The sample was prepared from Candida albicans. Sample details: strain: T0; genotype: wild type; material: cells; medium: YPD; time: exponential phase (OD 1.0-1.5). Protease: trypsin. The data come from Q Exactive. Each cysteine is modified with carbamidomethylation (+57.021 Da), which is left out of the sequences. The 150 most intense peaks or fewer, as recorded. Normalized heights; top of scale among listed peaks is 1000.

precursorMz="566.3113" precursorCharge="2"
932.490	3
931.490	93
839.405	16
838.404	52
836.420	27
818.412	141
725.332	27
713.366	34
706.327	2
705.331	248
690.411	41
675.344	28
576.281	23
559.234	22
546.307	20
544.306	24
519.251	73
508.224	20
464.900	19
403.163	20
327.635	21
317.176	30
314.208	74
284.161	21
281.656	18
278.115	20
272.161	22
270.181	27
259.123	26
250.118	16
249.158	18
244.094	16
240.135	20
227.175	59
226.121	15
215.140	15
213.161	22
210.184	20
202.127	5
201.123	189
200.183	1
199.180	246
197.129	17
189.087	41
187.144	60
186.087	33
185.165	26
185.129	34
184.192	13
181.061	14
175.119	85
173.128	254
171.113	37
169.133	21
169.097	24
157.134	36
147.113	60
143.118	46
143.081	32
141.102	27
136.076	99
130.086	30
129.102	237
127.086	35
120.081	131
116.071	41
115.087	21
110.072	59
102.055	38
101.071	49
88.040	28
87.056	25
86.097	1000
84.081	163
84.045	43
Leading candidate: TVLIWTQDR
Estimated confidence: 99%
Mass error: -0.3 ppm; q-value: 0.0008; Source protein: Protein transport protein SEC13 (SEC13, Q5AEF2); Species: Candida albicans; Observed mass: 1130.608 Da; Stretches of unproven order: T1-V2, T6-D8
Explained peaks: 84.045 immonium Q-NH3 | 86.097 immonium L/I | 88.040 immonium D | 101.071 immonium Q | 173.128 a(2) | 175.119 y(1) | 185.165 int VL-CO | 199.180 int LI-CO | 200.183 int LI-CO isotope | 201.123 b(2) | 202.127 b(2) isotope | 213.161 int VL | 227.175 int LI | 244.094 int QD | 314.208 b(3) | 519.251 y(4) | 705.331 y(5) | 818.412 y(6) | 931.490 y(7) | 932.490 y(7) isotope